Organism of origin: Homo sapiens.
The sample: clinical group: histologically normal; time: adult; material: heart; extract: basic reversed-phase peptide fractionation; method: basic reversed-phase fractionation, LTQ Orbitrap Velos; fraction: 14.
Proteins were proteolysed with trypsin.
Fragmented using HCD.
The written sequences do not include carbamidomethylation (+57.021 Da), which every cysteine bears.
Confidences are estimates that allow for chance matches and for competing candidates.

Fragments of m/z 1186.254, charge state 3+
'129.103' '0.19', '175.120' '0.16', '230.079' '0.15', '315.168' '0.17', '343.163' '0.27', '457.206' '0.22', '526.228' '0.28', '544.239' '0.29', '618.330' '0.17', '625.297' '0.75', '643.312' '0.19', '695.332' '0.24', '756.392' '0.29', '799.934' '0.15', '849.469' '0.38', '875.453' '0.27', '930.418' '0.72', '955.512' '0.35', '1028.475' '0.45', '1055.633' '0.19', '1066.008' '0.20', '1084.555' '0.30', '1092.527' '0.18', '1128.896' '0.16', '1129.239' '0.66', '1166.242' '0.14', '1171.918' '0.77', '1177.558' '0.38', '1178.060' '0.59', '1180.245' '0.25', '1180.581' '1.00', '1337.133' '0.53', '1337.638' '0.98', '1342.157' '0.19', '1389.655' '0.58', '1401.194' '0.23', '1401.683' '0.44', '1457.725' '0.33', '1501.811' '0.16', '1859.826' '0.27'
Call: (carb)-EGLNSVIKPTQYKPVPDEEPNSTDVEETLER 99%
Modifications: carbamylation on the N-terminus; Formula: C152H242N40O58; Cleavages seen: 15 of 30; Source protein: Tropomodulin-1 (TMOD1, P28289); Protein positions: 159-189; Protein's organism: Homo sapiens
Peak identities: parent-NH3 3+ (1180.581), y23 2+ M+1 (1337.638), b6-H2O (625.297), y16 2+ (930.418), y12 (1389.655), y23 2+ (1337.133), y18 2+ (1028.475), b15 2+ (849.469), b17 2+ (955.512), y25 2+ (1457.725), b19 2+ (1084.555), b5 (544.239), b7 (756.392), b5-H2O (526.228), y7 (875.453), y16 (1859.826), b3 (343.163), parent-H2O 3+ (1180.245), y12 2+ (695.332), y24 2+ (1401.194), b4 (457.206), b6 (643.312), y19 2+ (1092.527), int PTQYK (618.330), a3 (315.168), b13 (1501.811), y1 (175.120), b14 2+ (799.934), b2 (230.079)